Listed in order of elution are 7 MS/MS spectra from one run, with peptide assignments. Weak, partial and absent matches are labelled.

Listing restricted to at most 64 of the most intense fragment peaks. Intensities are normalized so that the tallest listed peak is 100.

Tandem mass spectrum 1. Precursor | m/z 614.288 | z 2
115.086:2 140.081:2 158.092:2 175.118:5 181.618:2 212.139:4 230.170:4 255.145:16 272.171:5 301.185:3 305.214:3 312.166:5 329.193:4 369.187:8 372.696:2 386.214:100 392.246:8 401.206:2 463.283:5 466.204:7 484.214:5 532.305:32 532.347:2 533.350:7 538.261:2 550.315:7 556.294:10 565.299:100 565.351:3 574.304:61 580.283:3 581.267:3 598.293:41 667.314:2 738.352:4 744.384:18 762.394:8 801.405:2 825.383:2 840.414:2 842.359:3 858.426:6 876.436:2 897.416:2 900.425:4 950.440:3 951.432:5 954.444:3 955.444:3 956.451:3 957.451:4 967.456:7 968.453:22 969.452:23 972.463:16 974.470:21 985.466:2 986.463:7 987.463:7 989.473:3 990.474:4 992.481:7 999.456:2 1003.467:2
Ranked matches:
1. [TMTpro]-SAS[Phospho]PDGGPR (confidence 0.99)
PTMs: a TMTpro tag on the N-terminus and phosphorylation on S3 | Monoisotopic mass: 1226.5617 Da | Share of listed intensity explained: 57%
Peak identities:
115.086 2 unknown
140.081 2 unknown
158.092 2 y1-NH3
175.118 5 y1
181.618 2 unknown
212.139 4 unknown
230.170 4 unknown
255.145 16 y2-NH3
272.171 5 y2
301.185 3 unknown
305.214 3 whole tag
312.166 5 y3-NH3
329.193 4 y3
369.187 8 y4-NH3
372.696 2 unknown
386.214 100 y4
392.246 8 b1
401.206 2 unknown
463.283 5 b2
466.204 7 unknown
484.214 5 y5-NH3
532.305 32 b3-H3PO4
532.347 2 unknown
533.350 7 unknown
538.261 2 unknown
550.315 7 unknown
556.294 10 unknown
565.299 100 p-H3PO4++
565.351 3 unknown
574.304 61 unknown
580.283 3 y6-H2O
581.267 3 y6-NH3
598.293 41 y6
667.314 2 y7-H3PO4
738.352 4 y8-H3PO4
744.384 18 b5-H3PO4
762.394 8 unknown
801.405 2 b6-H3PO4
825.383 2 unknown
840.414 2 unknown
842.359 3 b5
858.426 6 b7-H3PO4
876.436 2 unknown
897.416 2 unknown
900.425 4 unknown
950.440 3 unknown
951.432 5 unknown
954.444 3 unknown
955.444 3 unknown
956.451 3 unknown
957.451 4 unknown
967.456 7 unknown
968.453 22 unknown
969.452 23 unknown
972.463 16 unknown
974.470 21 unknown
985.466 2 unknown
986.463 7 unknown
987.463 7 unknown
989.473 3 unknown
990.474 4 unknown
992.481 7 unknown
999.456 2 unknown
1003.467 2 unknown

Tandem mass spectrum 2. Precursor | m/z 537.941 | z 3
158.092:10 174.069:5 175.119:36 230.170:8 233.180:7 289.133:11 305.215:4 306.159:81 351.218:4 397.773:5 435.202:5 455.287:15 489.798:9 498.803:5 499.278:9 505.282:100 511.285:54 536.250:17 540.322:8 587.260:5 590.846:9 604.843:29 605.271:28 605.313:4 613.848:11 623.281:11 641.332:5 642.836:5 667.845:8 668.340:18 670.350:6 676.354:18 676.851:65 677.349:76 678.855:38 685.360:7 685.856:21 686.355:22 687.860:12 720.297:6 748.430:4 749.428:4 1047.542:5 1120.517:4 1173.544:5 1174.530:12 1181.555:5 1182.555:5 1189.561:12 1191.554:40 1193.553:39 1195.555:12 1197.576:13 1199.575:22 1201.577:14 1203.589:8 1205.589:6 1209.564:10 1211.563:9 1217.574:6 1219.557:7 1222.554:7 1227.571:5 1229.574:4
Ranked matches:
1. [TMTpro]-GK[TMTpro]DS[Phospho]TEMR (confidence 0.98)
PTMs: a TMTpro tag on the N-terminus, a TMTpro tag on K2 and phosphorylation on S4 | Monoisotopic mass: 1610.7985 Da | Share of listed intensity explained: 35%
Peak identities:
158.092 10 y1-NH3
174.069 5 unknown
175.119 36 y1
230.170 8 unknown
233.180 7 unknown
289.133 11 y2-NH3
305.215 4 whole tag
306.159 81 y2
351.218 4 unknown
397.773 5 b2++
435.202 5 y3
455.287 15 b3++
489.798 9 b4-H3PO4++
498.803 5 unknown
499.278 9 unknown
505.282 100 p-H3PO4+++
511.285 54 unknown
536.250 17 y4
540.322 8 b5-H3PO4++
587.260 5 unknown
590.846 9 unknown
604.843 29 b6-H3PO4++
605.271 28 y5-H3PO4
605.313 4 unknown
613.848 11 unknown
623.281 11 unknown
641.332 5 unknown
642.836 5 unknown
667.845 8 unknown
668.340 18 unknown
670.350 6 unknown
676.354 18 unknown
676.851 65 unknown
677.349 76 unknown
678.855 38 unknown
685.360 7 unknown
685.856 21 unknown
686.355 22 unknown
687.860 12 unknown
720.297 6 y6-H3PO4
748.430 4 unknown
749.428 4 unknown
1047.542 5 unknown
1120.517 4 unknown
1173.544 5 unknown
1174.530 12 unknown
1181.555 5 unknown
1182.555 5 unknown
1189.561 12 unknown
1191.554 40 unknown
1193.553 39 unknown
1195.555 12 unknown
1197.576 13 unknown
1199.575 22 unknown
1201.577 14 unknown
1203.589 8 unknown
1205.589 6 unknown
1209.564 10 unknown
1211.563 9 unknown
1217.574 6 unknown
1219.557 7 unknown
1222.554 7 unknown
1227.571 5 unknown
1229.574 4 unknown

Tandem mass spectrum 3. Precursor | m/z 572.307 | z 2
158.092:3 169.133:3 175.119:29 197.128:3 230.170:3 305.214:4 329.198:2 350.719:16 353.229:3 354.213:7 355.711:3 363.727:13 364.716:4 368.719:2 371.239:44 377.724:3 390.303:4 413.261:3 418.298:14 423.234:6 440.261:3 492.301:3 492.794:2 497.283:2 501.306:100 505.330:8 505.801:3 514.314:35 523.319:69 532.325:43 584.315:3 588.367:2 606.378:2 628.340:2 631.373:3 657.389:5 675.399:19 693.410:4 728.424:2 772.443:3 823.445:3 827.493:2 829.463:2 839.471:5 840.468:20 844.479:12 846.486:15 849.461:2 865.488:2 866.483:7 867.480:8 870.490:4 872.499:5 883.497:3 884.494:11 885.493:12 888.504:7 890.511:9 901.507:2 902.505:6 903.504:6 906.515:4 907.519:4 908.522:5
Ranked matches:
1. [TMTpro]-LSTS[Phospho]PVR (confidence 0.99)
PTMs: a TMTpro tag on the N-terminus and phosphorylation on S4 | Monoisotopic mass: 1142.6021 Da | Share of listed intensity explained: 34%
Peak identities:
158.092 3 y1-NH3
169.133 3 unknown
175.119 29 y1
197.128 3 unknown
230.170 3 unknown
305.214 4 whole tag
329.198 2 unknown
350.719 16 unknown
353.229 3 y3-H2O
354.213 7 y3-NH3
355.711 3 unknown
363.727 13 unknown
364.716 4 unknown
368.719 2 unknown
371.239 44 y3
377.724 3 unknown
390.303 4 a1
413.261 3 unknown
418.298 14 b1
423.234 6 unknown
440.261 3 y4-H3PO4
492.301 3 unknown
492.794 2 unknown
497.283 2 unknown
501.306 100 unknown
505.330 8 b2
505.801 3 unknown
514.314 35 unknown
523.319 69 p-H3PO4++
532.325 43 unknown
584.315 3 unknown
588.367 2 b3-H2O
606.378 2 b3
628.340 2 y6-H3PO4
631.373 3 unknown
657.389 5 unknown
675.399 19 b4-H3PO4
693.410 4 unknown
728.424 2 unknown
772.443 3 unknown
823.445 3 unknown
827.493 2 unknown
829.463 2 unknown
839.471 5 unknown
840.468 20 unknown
844.479 12 unknown
846.486 15 unknown
849.461 2 unknown
865.488 2 unknown
866.483 7 unknown
867.480 8 unknown
870.490 4 unknown
872.499 5 unknown
883.497 3 unknown
884.494 11 unknown
885.493 12 unknown
888.504 7 unknown
890.511 9 unknown
901.507 2 unknown
902.505 6 unknown
903.504 6 unknown
906.515 4 unknown
907.519 4 unknown
908.522 5 unknown

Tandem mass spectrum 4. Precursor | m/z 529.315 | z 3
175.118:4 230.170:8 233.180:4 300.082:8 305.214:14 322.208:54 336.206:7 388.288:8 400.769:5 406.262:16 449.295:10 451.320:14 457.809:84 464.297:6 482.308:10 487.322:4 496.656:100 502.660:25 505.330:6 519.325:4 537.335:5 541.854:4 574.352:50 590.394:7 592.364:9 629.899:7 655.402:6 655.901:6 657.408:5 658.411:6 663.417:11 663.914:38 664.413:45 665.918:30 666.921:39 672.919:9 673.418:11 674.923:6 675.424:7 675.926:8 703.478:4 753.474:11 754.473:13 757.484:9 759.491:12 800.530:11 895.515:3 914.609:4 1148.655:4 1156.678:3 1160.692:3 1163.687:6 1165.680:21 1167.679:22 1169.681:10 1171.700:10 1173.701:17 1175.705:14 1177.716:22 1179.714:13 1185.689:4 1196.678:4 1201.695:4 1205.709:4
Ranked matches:
1. [TMTpro]-TVS[Phospho]PPIRK[TMTpro] (confidence 0.98)
PTMs: a TMTpro tag on the N-terminus, phosphorylation on S3 and a TMTpro tag on K8 | Monoisotopic mass: 1584.9250 Da | Share of listed intensity explained: 37%
Peak identities:
175.118 4 unknown
230.170 8 unknown
233.180 4 unknown
300.082 8 unknown
305.214 14 whole tag
322.208 54 unknown
336.206 7 unknown
388.288 8 unknown
400.769 5 y4-NH3++
406.262 16 b1
449.295 10 y5-NH3++
451.320 14 y1
457.809 84 y5++
464.297 6 int(PPIR)
482.308 10 unknown
487.322 4 b2-H2O
496.656 100 p-H3PO4+++
502.660 25 unknown
505.330 6 b2
519.325 4 b7-H3PO4++
537.335 5 unknown
541.854 4 y7-H3PO4++
574.352 50 b3-H3PO4
590.394 7 y2-NH3
592.364 9 unknown
629.899 7 unknown
655.402 6 unknown
655.901 6 unknown
657.408 5 unknown
658.411 6 unknown
663.417 11 unknown
663.914 38 unknown
664.413 45 unknown
665.918 30 unknown
666.921 39 unknown
672.919 9 unknown
673.418 11 unknown
674.923 6 unknown
675.424 7 unknown
675.926 8 unknown
703.478 4 y3-NH3
753.474 11 unknown
754.473 13 unknown
757.484 9 unknown
759.491 12 unknown
800.530 11 y4-NH3
895.515 3 unknown
914.609 4 y5
1148.655 4 unknown
1156.678 3 unknown
1160.692 3 unknown
1163.687 6 unknown
1165.680 21 unknown
1167.679 22 unknown
1169.681 10 unknown
1171.700 10 unknown
1173.701 17 unknown
1175.705 14 unknown
1177.716 22 unknown
1179.714 13 unknown
1185.689 4 unknown
1196.678 4 unknown
1201.695 4 unknown
1205.709 4 unknown

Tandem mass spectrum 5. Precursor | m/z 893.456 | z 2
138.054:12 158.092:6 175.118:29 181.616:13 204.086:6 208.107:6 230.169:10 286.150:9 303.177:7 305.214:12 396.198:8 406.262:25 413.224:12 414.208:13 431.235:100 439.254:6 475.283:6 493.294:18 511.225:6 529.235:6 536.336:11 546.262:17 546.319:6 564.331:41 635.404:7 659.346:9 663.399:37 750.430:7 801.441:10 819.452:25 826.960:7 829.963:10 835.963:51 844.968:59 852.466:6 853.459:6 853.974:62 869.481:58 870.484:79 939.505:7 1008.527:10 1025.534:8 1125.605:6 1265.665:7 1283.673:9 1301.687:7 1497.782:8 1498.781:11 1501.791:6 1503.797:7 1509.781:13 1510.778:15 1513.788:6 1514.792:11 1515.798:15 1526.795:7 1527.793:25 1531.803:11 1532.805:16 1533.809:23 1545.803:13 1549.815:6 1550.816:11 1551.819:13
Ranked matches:
1. [TMTpro]-TSAVSS[Phospho]PLLDQQR (confidence 0.99)
PTMs: a TMTpro tag on the N-terminus and phosphorylation on S6 | Monoisotopic mass: 1784.8994 Da | Share of listed intensity explained: 44%
Peak identities:
138.054 12 unknown
158.092 6 y1-NH3
175.118 29 y1
181.616 13 unknown
204.086 6 unknown
208.107 6 unknown
230.169 10 unknown
286.150 9 y2-NH3
303.177 7 y2
305.214 12 whole tag
396.198 8 unknown
406.262 25 b1
413.224 12 y3-H2O
414.208 13 y3-NH3
431.235 100 y3
439.254 6 int(PLLD)
475.283 6 b2-H2O
493.294 18 b2
511.225 6 unknown
529.235 6 y4-NH3
536.336 11 a3
546.262 17 y4
546.319 6 b3-H2O
564.331 41 b3
635.404 7 a4
659.346 9 y5
663.399 37 b4
750.430 7 b5
801.441 10 unknown
819.452 25 b6-H3PO4
826.960 7 unknown
829.963 10 unknown
835.963 51 unknown
844.968 59 unknown
852.466 6 unknown
853.459 6 unknown
853.974 62 unknown
869.481 58 y7
870.484 79 unknown
939.505 7 unknown
1008.527 10 unknown
1025.534 8 y9-H3PO4
1125.605 6 unknown
1265.665 7 unknown
1283.673 9 unknown
1301.687 7 unknown
1497.782 8 unknown
1498.781 11 unknown
1501.791 6 unknown
1503.797 7 unknown
1509.781 13 unknown
1510.778 15 unknown
1513.788 6 unknown
1514.792 11 unknown
1515.798 15 unknown
1526.795 7 unknown
1527.793 25 unknown
1531.803 11 unknown
1532.805 16 unknown
1533.809 23 unknown
1545.803 13 unknown
1549.815 6 unknown
1550.816 11 unknown
1551.819 13 unknown

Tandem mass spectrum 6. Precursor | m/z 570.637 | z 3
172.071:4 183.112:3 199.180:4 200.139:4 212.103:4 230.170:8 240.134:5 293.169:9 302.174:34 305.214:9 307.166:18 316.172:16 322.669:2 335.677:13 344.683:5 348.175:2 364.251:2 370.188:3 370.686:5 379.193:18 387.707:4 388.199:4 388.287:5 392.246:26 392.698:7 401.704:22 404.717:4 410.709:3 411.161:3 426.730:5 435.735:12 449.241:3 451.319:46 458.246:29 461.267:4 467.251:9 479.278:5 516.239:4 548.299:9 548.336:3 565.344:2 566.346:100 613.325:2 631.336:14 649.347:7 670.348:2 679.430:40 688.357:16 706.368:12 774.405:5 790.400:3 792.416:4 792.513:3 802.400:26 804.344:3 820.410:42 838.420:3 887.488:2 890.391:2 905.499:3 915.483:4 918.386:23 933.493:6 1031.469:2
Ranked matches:
1. [TMTpro]-SSS[Phospho]TGNLLDK[TMTpro] (confidence 0.70)
2. [TMTpro]-SSST[Phospho]GNLLDK[TMTpro] (confidence 0.25)
The fragments leave the site open.
Peak identities for the first candidate:
172.071 4 int(GN)
183.112 3 unknown
199.180 4 unknown
200.139 4 unknown
212.103 4 unknown
230.170 8 unknown
240.134 5 unknown
293.169 9 unknown
302.174 34 unknown
305.214 9 whole tag
307.166 18 unknown
316.172 16 unknown
322.669 2 unknown
335.677 13 unknown
344.683 5 unknown
348.175 2 unknown
364.251 2 a1
370.188 3 unknown
370.686 5 unknown
379.193 18 unknown
387.707 4 unknown
388.199 4 unknown
388.287 5 unknown
392.246 26 b1
392.698 7 unknown
401.704 22 unknown
404.717 4 unknown
410.709 3 unknown
411.161 3 unknown
426.730 5 unknown
435.735 12 unknown
449.241 3 unknown
451.319 46 y1
458.246 29 unknown
461.267 4 b2-H2O
467.251 9 unknown
479.278 5 b2
516.239 4 unknown
548.299 9 b3-H3PO4
548.336 3 y2-H2O
565.344 2 unknown
566.346 100 y2
613.325 2 unknown
631.336 14 unknown
649.347 7 b4-H3PO4
670.348 2 unknown
679.430 40 y3
688.357 16 unknown
706.368 12 b5-H3PO4
774.405 5 unknown
790.400 3 unknown
792.416 4 unknown
792.513 3 y4
802.400 26 unknown
804.344 3 b5
820.410 42 b6-H3PO4
838.420 3 unknown
887.488 2 unknown
890.391 2 a6
905.499 3 unknown
915.483 4 unknown
918.386 23 b6
933.493 6 b7-H3PO4
1031.469 2 b7

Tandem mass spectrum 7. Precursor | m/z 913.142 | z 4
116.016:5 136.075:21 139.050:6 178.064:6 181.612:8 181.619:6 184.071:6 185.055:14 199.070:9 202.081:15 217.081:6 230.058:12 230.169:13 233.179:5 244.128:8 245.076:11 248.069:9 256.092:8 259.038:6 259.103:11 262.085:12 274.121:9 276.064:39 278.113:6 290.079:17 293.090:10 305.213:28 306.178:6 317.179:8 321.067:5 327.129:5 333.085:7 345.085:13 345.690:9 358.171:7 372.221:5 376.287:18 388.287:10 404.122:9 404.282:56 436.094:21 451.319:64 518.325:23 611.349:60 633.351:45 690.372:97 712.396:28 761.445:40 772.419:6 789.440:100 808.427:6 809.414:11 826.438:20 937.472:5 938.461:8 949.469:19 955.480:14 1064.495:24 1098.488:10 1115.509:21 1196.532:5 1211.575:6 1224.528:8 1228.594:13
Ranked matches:
1. [TMTpro]-VNDGVC[Carbamidomethyl]DC[Carbamidomethyl]C[Carbamidomethyl]DGTDEYNSGVIC[Carbamidomethyl]ENTC[Carbamidomethyl]K[TMTpro] (confidence 0.99)
PTMs: a TMTpro tag on the N-terminus, carbamidomethylation on C6, carbamidomethylation on C8, carbamidomethylation on C9, carbamidomethylation on C21, carbamidomethylation on C25 and a TMTpro tag on K26 | Monoisotopic mass: 3648.5392 Da | Share of listed intensity explained: 87%
Peak identities:
116.016 5 unknown
136.075 21 imm(Y)
139.050 6 unknown
178.064 6 unknown
181.612 8 unknown
181.619 6 unknown
184.071 6 int(NS-H2O)
185.055 14 unknown
199.070 9 int(TD-H2O)
202.081 15 int(NS)
217.081 6 int(TD)
230.058 12 unknown
230.169 13 unknown
233.179 5 unknown
244.128 8 int(SGV)
245.076 11 int(DE)
248.069 9 int(C[Carbamidomethyl]D-CO)
256.092 8 unknown
259.038 6 unknown
259.103 11 int(NSG)
262.085 12 int(TC[Carbamidomethyl])
274.121 9 int(IC[Carbamidomethyl])
276.064 39 int(C[Carbamidomethyl]D)
278.113 6 int(YN)
290.079 17 int(C[Carbamidomethyl]E)
293.090 10 unknown
305.213 28 whole tag
306.178 6 y2++
317.179 8 unknown
321.067 5 int(C[Carbamidomethyl]C[Carbamidomethyl])
327.129 5 unknown
333.085 7 int(C[Carbamidomethyl]DG)
345.085 13 unknown
345.690 9 unknown
358.171 7 int(NSGV)
372.221 5 unknown
376.287 18 a1
388.287 10 unknown
404.122 9 int(C[Carbamidomethyl]EN)
404.282 56 b1
436.094 21 int(C[Carbamidomethyl]DC[Carbamidomethyl])
451.319 64 y1
518.325 23 b2
611.349 60 y2
633.351 45 b3
690.372 97 b4
712.396 28 y3
761.445 40 a5
772.419 6 b5-NH3
789.440 100 b5
808.427 6 y4-H2O
809.414 11 y4-NH3
826.438 20 y4
937.472 5 y5-H2O
938.461 8 y5-NH3
949.469 19 b6
955.480 14 y5
1064.495 24 b7
1098.488 10 y6-NH3
1115.509 21 y6
1196.532 5 a8
1211.575 6 y7-NH3
1224.528 8 b8
1228.594 13 y7

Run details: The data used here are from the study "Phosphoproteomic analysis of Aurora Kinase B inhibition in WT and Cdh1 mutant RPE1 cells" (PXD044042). Species of origin: Homo sapiens. Urea lysis, reduction/alkylation, LysC/trypsin digestion, TMT16 labelling, pooling, Fe-NTA phosphopeptide enrichment, StageTip desalting; hrMS2 on Orbitrap Eclipse (flow-through fractionated by basic reverse phase for RTS-SPS-MS3). Proteolytic enzyme: trypsin. How were the spectra acquired? On Orbitrap Eclipse, using HCD.